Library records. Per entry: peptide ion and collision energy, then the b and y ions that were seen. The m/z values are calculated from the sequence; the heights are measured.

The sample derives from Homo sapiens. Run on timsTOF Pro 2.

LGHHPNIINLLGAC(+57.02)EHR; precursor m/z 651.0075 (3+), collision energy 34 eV
moz=312.178; intensity=258; ann=y2
moz=336.648; intensity=509; ann=y5^2
moz=365.158; intensity=271; ann=y6^2
moz=385.209; intensity=642; ann=b7^2
moz=421.701; intensity=959; ann=y7^2
moz=441.220; intensity=251; ann=y3
moz=441.751; intensity=311; ann=b8^2
moz=445.231; intensity=483; ann=b4
moz=498.772; intensity=999; ann=b9^2
moz=542.283; intensity=179; ann=b5
moz=555.314; intensity=179; ann=b10^2
moz=601.251; intensity=404; ann=y4
moz=656.326; intensity=324; ann=b6
moz=672.288; intensity=73; ann=y5
moz=729.310; intensity=774; ann=y6
moz=769.410; intensity=318; ann=b7
moz=822.425; intensity=337; ann=y14^2
moz=842.394; intensity=291; ann=y7
moz=882.494; intensity=79; ann=b8
moz=955.478; intensity=443; ann=y8
moz=996.537; intensity=278; ann=b9
moz=1069.521; intensity=172; ann=y9
moz=1109.621; intensity=139; ann=b10
moz=1182.605; intensity=146; ann=y10

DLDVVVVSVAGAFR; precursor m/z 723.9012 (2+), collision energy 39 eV
moz=229.118; intensity=276; ann=b2
moz=322.187; intensity=106; ann=y2
moz=344.145; intensity=999; ann=b3
moz=393.224; intensity=175; ann=y3
moz=443.214; intensity=214; ann=b4
moz=450.246; intensity=292; ann=y4
moz=521.283; intensity=237; ann=y5
moz=542.282; intensity=532; ann=b5
moz=620.352; intensity=178; ann=y6
moz=641.350; intensity=253; ann=b6
moz=707.383; intensity=586; ann=y7
moz=740.419; intensity=31; ann=b7
moz=806.452; intensity=343; ann=y8
moz=905.520; intensity=351; ann=y9
moz=1004.589; intensity=341; ann=y10
moz=1103.657; intensity=157; ann=y11
moz=1218.684; intensity=59; ann=y12

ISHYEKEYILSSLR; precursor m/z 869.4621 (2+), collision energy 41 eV
moz=338.182; intensity=884; ann=b3
moz=462.267; intensity=164; ann=y4
moz=575.351; intensity=753; ann=y5
moz=630.288; intensity=377; ann=b5
moz=688.435; intensity=491; ann=y6
moz=851.499; intensity=999; ann=y7
moz=980.541; intensity=197; ann=y8
moz=1108.636; intensity=639; ann=y9
moz=1237.679; intensity=197; ann=y10
moz=1400.742; intensity=197; ann=y11